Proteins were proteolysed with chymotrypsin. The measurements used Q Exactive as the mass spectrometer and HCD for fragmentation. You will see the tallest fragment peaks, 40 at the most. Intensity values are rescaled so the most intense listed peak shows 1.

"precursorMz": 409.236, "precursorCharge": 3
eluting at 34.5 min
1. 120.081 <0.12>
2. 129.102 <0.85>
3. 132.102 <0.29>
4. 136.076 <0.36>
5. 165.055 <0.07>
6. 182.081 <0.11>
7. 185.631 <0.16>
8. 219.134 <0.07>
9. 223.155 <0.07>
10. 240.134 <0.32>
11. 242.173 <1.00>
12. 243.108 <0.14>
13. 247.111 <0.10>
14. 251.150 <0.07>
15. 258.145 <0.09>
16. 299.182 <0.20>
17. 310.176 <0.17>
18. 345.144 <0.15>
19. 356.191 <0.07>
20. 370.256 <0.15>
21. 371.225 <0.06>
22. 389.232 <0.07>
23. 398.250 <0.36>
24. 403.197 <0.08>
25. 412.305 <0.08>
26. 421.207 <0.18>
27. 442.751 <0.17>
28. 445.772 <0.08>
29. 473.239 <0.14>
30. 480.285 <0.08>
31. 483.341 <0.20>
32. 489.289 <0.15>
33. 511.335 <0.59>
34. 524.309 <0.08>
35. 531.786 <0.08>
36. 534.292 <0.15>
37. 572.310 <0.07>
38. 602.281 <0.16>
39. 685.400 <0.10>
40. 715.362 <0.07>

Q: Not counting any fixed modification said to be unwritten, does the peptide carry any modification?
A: No, nothing to report.

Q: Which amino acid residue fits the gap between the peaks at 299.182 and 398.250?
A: The step is 99.068; valine (V) has residue mass 99.068 and matches it.

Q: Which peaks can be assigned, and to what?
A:
511.335 → b5
398.250 → b4
136.076 → immonium Y
299.182 → b3
483.341 → a5
421.207 → int. EKY
602.281 → y4
370.256 → a4
345.144 → y2
534.292 → int. IEKY
473.239 → y3
182.081 → y1
403.197 → int. EKY-H2O
715.362 → y5

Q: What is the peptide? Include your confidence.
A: AARVIIEKYY (near certain)